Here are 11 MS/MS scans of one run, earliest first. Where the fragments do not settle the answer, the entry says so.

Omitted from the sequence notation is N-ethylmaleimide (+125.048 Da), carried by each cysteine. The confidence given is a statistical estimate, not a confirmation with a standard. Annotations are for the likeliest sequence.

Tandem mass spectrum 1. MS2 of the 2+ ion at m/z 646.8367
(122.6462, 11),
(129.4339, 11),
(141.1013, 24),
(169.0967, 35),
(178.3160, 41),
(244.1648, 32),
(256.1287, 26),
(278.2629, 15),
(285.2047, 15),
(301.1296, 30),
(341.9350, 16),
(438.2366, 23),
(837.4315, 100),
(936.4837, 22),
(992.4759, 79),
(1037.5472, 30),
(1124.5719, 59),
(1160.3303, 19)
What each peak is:
837.4315	y9
936.4837	y10
1037.5472	y11
1124.5719	y12
169.0967	b2
256.1287	b3
438.2366	b5-H2O
141.1013	a2
Best match: PASTVSTSSAASVK
Probability correct: 0.90
Modifications: none | Calculated monoisotopic mass: 1291.6620 Da | Residues whose order the peaks leave open: P1-A2, S6-K14

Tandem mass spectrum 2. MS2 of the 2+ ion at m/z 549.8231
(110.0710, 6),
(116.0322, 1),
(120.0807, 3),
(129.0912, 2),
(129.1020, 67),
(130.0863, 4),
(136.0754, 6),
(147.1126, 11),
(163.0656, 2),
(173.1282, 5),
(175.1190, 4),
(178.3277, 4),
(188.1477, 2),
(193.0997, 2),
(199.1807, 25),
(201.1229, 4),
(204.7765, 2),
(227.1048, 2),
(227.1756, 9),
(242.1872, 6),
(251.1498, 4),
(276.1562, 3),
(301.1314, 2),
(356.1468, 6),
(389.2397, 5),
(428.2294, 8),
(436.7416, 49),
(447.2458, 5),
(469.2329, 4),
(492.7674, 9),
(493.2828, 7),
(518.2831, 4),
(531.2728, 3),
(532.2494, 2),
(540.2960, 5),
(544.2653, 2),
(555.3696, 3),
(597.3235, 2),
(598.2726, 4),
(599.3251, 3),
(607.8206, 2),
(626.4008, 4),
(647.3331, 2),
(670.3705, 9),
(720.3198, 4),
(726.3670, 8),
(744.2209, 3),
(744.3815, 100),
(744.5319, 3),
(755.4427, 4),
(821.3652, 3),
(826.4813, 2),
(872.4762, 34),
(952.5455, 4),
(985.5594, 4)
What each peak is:
147.1126	y1
276.1562	y2
389.2397	y3
518.2831	y4
647.3331	y5
744.3815	y6
872.4762	y7
436.7416	y7++
985.5594	y8
493.2828	y8++
227.1756	b2
952.5455	b8
129.1020	y1-H2O
130.0863	y1-NH3
726.3670	y6-H2O
428.2294	y7-NH3++
199.1807	a2
227.1048	int PE
242.1872	int LK
356.1468	int PEE
469.2329	int PEEL
598.2726	int PEELE
Best match: LLKPEELEK
Probability correct: 0.99
Modifications: none | Calculated monoisotopic mass: 1097.6332 Da | Residues whose order the peaks leave open: none

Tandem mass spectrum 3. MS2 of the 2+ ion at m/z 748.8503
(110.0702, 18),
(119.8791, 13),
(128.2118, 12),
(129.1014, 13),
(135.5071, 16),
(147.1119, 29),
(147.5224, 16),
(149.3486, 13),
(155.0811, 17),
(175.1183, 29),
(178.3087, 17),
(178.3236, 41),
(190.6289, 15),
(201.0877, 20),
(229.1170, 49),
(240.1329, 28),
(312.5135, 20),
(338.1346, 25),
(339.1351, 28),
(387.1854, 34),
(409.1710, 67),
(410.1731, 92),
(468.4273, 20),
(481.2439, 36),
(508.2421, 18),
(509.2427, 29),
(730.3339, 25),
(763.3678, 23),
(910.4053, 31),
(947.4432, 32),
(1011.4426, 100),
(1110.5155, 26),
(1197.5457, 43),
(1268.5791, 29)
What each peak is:
147.1119	y1
763.3678	y6
1011.4426	y8
1110.5155	y9
1197.5457	y10
1268.5791	y11
229.1170	b2
387.1854	b4
129.1014	y1-H2O
947.4432	y8-CH4SO
Best match: IDASVTM(ox)MQVEEK
Probability correct: 0.85
Close rivals: IDASVTMM(ox)QVEEK [0.10]
Too few site-determining ions to place the modification firmly.
Modifications: oxidation on M7 | Calculated monoisotopic mass: 1495.6898 Da | Residues whose order the peaks leave open: I1-D2, T6-M7, M8-E12

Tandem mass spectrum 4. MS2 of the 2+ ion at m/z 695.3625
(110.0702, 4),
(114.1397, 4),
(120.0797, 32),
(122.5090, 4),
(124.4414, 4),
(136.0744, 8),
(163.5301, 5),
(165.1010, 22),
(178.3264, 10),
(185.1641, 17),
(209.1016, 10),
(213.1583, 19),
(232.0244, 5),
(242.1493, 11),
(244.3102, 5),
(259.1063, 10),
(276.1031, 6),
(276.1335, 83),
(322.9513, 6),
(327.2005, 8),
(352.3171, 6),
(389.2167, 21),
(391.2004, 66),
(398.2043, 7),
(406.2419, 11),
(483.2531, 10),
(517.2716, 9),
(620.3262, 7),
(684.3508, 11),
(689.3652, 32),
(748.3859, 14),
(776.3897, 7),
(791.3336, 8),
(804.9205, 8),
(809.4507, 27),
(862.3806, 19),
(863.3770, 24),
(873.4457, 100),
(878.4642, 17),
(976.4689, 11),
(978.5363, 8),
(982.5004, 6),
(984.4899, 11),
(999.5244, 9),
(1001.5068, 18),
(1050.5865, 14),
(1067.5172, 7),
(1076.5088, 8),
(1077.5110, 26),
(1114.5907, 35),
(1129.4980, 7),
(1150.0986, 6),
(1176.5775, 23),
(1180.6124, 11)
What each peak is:
391.2004	y3
776.3897	y7
873.4457	y8
1001.5068	y9
1114.5907	y10
276.1335	b2
389.2167	b3
517.2716	b4
999.5244	b9
327.2005	y3-CH4SO
809.4507	y8-CH4SO
1050.5865	y10-CH4SO
259.1063	b2-NH3
982.5004	b9-NH3
242.1493	int QL
483.2531	int PTNGI
120.0797	imm. F
Best match: FQLQPTNGIPM(ox)K
Probability correct: 0.85
Modifications: oxidation on M11 | Calculated monoisotopic mass: 1388.7122 Da | Residues whose order the peaks leave open: F1-Q2, T6-I9, P10-K12

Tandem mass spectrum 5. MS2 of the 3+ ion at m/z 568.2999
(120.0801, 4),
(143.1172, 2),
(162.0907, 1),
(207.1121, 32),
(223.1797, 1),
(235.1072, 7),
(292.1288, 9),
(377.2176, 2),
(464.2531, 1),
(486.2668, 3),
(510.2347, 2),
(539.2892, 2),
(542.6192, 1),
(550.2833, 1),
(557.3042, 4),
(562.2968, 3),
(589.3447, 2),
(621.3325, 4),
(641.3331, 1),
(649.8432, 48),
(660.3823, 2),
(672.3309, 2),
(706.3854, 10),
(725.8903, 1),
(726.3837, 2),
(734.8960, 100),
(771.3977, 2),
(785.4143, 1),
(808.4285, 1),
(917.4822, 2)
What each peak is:
486.2668	y4
771.3977	y7
464.2531	y8++
557.3042	y10++
621.3325	y11++
649.8432	y12++
706.3854	y13++
734.8960	y14++
808.4285	y15++
539.2892	y15+++
235.1072	b2
292.1288	b3
641.3331	y12-NH3++
725.8903	y14-H2O++
726.3837	y14-NH3++
207.1121	a2
562.2968	prec-H2O+++
120.0801	imm. F
Best match: SFGIGQSVRPTSDLT(-h2o)R
Probability correct: 0.45
Close rivals: SFGIGQSVRPTSD(-h2o)LTR [0.35]; SFGIGQSVRPT(-h2o)SDLTR [0.05]
Too few site-determining ions to place the modification firmly.

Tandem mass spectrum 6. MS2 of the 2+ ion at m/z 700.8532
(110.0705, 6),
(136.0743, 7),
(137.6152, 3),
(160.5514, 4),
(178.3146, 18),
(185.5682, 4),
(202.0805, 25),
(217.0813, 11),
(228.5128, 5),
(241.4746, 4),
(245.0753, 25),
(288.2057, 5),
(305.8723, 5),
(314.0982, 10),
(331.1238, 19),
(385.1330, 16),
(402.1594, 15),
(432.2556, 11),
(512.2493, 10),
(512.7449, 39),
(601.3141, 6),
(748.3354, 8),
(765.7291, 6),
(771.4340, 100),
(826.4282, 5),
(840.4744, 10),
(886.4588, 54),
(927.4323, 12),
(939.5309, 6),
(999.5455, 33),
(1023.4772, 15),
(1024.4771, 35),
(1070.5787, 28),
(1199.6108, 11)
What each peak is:
432.2556	y4
771.4340	y7
886.4588	y8
999.5455	y9
1070.5787	y10
1199.6108	y11
202.0805	b2
331.1238	b3
402.1594	b4
314.0982	b3-NH3
385.1330	b4-NH3
217.0813	int ES
Best match: SNEALDPLESVAR
Probability correct: 0.99
Modifications: none | Calculated monoisotopic mass: 1399.6943 Da | Residues whose order the peaks leave open: S1-N2, P7-E9, S10-R13

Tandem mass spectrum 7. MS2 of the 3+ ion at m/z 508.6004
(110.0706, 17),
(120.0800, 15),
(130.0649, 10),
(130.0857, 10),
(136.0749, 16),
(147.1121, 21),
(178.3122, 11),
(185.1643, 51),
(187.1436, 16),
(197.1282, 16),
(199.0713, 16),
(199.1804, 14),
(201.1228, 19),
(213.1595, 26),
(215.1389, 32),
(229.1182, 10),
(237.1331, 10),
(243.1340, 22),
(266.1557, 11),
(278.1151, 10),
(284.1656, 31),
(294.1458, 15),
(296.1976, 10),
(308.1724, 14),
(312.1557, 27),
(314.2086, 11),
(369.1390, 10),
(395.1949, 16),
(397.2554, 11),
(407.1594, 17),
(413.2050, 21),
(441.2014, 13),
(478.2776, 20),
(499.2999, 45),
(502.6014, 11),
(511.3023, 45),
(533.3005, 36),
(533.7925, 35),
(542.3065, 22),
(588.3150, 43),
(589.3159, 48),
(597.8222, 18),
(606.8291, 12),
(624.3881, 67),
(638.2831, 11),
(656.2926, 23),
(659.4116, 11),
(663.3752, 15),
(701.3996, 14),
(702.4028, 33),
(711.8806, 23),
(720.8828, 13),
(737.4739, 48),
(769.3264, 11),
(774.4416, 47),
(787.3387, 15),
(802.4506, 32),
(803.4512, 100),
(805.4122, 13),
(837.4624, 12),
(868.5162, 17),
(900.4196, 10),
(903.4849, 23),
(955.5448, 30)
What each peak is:
147.1121	y1
397.2554	y3
511.3023	y4
624.3881	y5
737.4739	y6
868.5162	y7
955.5448	y8
478.2776	y8++
542.3065	y9++
606.8291	y10++
663.3752	y11++
720.8828	y12++
199.0713	b2
312.1557	b3
441.2014	b4
656.2926	b6
787.3387	b7
900.4196	b8
130.0857	y1-NH3
533.3005	y9-H2O++
533.7925	y9-NH3++
597.8222	y10-H2O++
711.8806	y12-H2O++
294.1458	b3-H2O
638.2831	b6-H2O
769.3264	b7-H2O
284.1656	a3
413.2050	a4
502.6014	prec-H2O+++
201.1228	int DL-CO
215.1389	int LE-CO
229.1182	int DL
243.1340	int LE
110.0706	imm. H
Best match: T(-h2o)DLEQSMLLNLHK
Probability correct: 0.45
Close rivals: TD(-h2o)LEQSMLLNLHK [0.45]
Too few site-determining ions to place the modification firmly.

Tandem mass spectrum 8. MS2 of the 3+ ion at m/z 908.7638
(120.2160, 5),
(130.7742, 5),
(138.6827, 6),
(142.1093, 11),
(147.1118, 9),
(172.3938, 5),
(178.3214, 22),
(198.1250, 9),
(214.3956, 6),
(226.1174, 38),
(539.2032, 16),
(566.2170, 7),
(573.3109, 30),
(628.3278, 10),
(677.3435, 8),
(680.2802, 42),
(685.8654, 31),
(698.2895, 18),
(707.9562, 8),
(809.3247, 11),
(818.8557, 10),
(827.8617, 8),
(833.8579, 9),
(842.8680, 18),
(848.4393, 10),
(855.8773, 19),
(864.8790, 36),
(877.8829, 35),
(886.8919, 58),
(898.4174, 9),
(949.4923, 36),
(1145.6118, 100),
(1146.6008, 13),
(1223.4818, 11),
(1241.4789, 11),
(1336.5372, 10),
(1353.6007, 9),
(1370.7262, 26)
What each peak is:
147.1118	y1
848.4393	y8
949.4923	y9
1145.6118	y11
573.3109	y11++
1370.7262	y13
685.8654	y13++
680.2802	b6
809.3247	b7
1241.4789	b11
628.3278	y12-H2O++
1336.5372	b12-H2O
198.1250	int PQ-CO
226.1174	int PQ
Best match: ADLQDLEESESLPQPVTSNQTTAVK with an aluminium ion in place of three protons (+23.958 Da) (unlocalised)
Probability correct: 0.40

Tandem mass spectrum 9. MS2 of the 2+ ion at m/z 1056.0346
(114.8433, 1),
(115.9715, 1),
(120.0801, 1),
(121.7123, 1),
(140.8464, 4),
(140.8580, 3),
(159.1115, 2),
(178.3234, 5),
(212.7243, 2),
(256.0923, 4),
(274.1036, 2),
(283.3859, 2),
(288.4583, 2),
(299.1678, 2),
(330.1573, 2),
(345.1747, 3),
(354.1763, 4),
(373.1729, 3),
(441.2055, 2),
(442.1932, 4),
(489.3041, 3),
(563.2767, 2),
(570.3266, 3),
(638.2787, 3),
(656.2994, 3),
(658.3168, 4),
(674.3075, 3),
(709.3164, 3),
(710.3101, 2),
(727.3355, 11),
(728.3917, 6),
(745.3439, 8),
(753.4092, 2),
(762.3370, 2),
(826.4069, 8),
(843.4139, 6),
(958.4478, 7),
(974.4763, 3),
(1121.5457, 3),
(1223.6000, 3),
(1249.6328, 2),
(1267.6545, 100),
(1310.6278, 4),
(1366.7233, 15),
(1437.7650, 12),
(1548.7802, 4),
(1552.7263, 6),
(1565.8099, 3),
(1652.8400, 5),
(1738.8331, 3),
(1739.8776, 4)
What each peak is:
570.3266	y4
728.3917	y6
843.4139	y7
958.4478	y8
1267.6545	y11
1366.7233	y12
1437.7650	y13
1565.8099	y14
1652.8400	y15
1739.8776	y16
674.3075	b8
745.3439	b9
1249.6328	y11-H2O
1548.7802	y14-NH3
354.1763	b5-H2O
441.2055	b6-H2O
656.2994	b8-H2O
727.3355	b9-H2O
826.4069	b10-H2O
159.1115	a2
256.0923	int DGT-H2O
274.1036	int DGT
299.1678	int QAV
120.0801	imm. F
Best match: SVGGASSQAVPIVDDGTYLFK
Probability correct: 0.99
Modifications: none | Calculated monoisotopic mass: 2110.0582 Da | Residues whose order the peaks leave open: S1-A5, P11-V13, G16-T17, Y18-K21

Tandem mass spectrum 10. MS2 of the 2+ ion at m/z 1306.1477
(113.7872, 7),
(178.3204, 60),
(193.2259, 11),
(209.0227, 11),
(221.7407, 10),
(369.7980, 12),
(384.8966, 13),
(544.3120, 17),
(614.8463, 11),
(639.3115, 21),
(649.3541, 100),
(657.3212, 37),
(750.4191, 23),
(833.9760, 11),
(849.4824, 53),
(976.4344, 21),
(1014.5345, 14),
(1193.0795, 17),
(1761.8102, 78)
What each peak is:
976.4344	y8
1761.8102	y16
1193.0795	y23++
750.4191	b9
849.4824	b10
Best match: GPAPSVGALVPAGQTPSFPDEVTEMR as its M+1 isotope
Probability correct: 0.60

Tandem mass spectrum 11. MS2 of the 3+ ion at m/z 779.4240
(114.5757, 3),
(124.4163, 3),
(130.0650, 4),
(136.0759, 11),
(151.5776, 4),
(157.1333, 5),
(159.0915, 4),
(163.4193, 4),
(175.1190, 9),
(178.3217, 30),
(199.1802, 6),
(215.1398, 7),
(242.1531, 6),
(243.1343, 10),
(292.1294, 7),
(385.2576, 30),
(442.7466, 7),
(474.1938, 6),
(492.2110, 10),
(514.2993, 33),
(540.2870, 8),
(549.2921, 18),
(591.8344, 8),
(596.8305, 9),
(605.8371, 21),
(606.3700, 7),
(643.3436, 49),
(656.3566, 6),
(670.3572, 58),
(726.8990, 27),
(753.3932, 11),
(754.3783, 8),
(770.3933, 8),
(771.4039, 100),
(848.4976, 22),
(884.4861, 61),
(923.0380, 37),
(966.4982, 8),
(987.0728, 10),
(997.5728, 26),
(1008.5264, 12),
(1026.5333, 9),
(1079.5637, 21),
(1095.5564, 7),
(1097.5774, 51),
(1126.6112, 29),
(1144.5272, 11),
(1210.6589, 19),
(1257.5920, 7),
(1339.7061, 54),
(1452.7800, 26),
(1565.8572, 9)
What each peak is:
175.1190	y1
385.2576	y3
514.2993	y4
643.3436	y5
771.4039	y6
884.4861	y7
442.7466	y7++
997.5728	y8
1126.6112	y9
923.0380	y16++
987.0728	y17++
492.2110	b4
1026.5333	b9
1097.5774	b10
549.2921	b10++
1210.6589	b11
605.8371	b11++
1339.7061	b12
670.3572	b12++
1452.7800	b13
726.8990	b13++
753.3932	y6-H2O
754.3783	y6-NH3
1008.5264	b9-H2O
1079.5637	b10-H2O
540.2870	b10-H2O++
596.8305	b11-H2O++
215.1398	int IE-CO
242.1531	int IQ
243.1343	int IE
292.1294	int YQ
606.3700	int PRPLAA
136.0759	imm. Y
Best match: EAYQPRPLAAIELIQEEPIR
Probability correct: 0.99
Modifications: none | Calculated monoisotopic mass: 2335.2536 Da | Residues whose order the peaks leave open: E1-Y3, P5-A9, P18-I19

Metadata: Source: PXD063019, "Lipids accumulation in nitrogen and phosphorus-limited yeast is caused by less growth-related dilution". The study covers Yarrowia lipolytica and Rhodotorula toruloides. The proteins underwent trypsin digestion. Frag. method: HCD.